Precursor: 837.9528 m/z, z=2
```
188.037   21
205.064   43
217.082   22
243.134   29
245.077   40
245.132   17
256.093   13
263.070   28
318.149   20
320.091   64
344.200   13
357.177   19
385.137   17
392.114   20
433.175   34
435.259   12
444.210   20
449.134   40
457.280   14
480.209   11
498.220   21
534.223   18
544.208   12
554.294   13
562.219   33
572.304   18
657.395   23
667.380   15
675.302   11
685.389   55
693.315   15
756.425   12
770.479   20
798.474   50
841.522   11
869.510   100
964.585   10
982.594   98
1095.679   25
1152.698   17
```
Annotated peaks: 693.315 [y6], 457.280 [b4], 572.304 [b5], 685.389 [b6], 798.474 [b7], 869.510 [b8], 435.259 [b8++], 982.594 [b9], 1095.679 [b10], 1152.698 [b11], 243.134 [y2-H2O], 562.219 [y5-H2O], 675.302 [y6-H2O], 554.294 [b5-H2O], 667.380 [b6-H2O], 964.585 [b9-H2O], 657.395 [a6], 770.479 [a7], 205.064 [GM[Oxidation] internal], 217.082 [DE-CO internal], 245.077 [DE internal], 263.070 [M[Oxidation]D internal], 318.149 [LGM[Oxidation] internal], 320.091 [GM[Oxidation]D internal], 357.177 [LQD internal], 392.114 [M[Oxidation]DE internal], 433.175 [LGM[Oxidation]D internal], 444.210 [SLQD internal], 449.134 [GM[Oxidation]DE internal]
ID: KSLQDIIAILGM[Oxidation]DEL
Conf.: 0.99
Elemental formula: C73H127N17O25S
Cleavages seen: 8 of 14
From protein: ATP synthase subunit beta, mitochondrial (atp-2, P46561)

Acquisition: The sample originates from Caenorhabditis elegans. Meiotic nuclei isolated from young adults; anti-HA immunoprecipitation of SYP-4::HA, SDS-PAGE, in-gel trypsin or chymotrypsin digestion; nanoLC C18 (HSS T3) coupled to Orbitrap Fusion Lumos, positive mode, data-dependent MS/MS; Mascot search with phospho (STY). Experimental condition: strain: syp-4::ha(ie29); gfp::cosa-1(meIs8); genotype: HA-tagged SYP-4, GFP-tagged COSA-1; material: meiotic nuclei from germline; time: young adult (48 hours after L1); medium: peptone-enriched nematode growth medium with E. coli OP50; treatment: bait: anti-HA antibody (SYP-4::HA); extract: anti-HA immunoprecipitation, in-gel digestion. Protein cleavage by chymotrypsin.